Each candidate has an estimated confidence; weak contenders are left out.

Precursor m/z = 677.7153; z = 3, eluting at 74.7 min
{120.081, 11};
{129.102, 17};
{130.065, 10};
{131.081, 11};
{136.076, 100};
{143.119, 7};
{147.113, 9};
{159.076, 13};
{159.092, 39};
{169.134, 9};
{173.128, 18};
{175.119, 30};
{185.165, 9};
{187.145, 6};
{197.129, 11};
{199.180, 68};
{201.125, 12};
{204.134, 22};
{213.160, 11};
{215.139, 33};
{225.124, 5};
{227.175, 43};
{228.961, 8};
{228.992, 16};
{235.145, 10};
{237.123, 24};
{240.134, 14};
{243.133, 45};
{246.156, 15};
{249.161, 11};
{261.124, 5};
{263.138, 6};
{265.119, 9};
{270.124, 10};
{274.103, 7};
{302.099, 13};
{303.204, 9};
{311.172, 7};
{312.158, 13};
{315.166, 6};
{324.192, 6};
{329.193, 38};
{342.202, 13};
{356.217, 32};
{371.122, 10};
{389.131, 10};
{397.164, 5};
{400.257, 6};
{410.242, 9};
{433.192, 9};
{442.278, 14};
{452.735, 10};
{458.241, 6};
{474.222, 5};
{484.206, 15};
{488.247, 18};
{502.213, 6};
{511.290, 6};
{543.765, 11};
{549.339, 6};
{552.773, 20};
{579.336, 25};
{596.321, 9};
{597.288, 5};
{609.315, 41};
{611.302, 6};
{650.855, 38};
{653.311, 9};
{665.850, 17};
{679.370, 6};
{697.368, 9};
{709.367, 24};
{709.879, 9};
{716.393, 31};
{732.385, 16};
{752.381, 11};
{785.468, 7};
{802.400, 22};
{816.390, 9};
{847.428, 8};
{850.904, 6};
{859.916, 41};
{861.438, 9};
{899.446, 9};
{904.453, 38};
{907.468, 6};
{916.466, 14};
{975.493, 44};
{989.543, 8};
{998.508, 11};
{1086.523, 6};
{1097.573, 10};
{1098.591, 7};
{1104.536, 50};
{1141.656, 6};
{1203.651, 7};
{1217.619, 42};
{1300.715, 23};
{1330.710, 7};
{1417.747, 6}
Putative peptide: LLEIVYPVDGFHVFVVGK
Certainty: firm, 99%
Mods: none
Precursor error: -0.0 ppm
Share of listed intensity explained: 27%
Bonds covered: 10 of 17
Assignments: 147.113 -> y1, 204.134 -> y2, 303.204 -> y3, 549.339 -> y5, 785.468 -> y7, 1203.651 -> y11, 1300.715 -> y12, 650.855 -> y12 2+, 732.385 -> y13 2+, 227.175 -> b2, 356.217 -> b3, 129.102 -> y1-H2O, 199.180 -> a2, 312.158 -> internal PVD, 324.192 -> internal EIV-H2O, 342.202 -> internal EIV, 120.081 -> immonium F, 136.076 -> immonium Y

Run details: The sample: organism: Metallosphaera javensis and Candidatus Micrarchaeota ARM-1; material: whole cells; treatment: co-culture with symbiont ARM-1. Protease: trypsin. Setup: Orbitrap Exploris 480, HCD.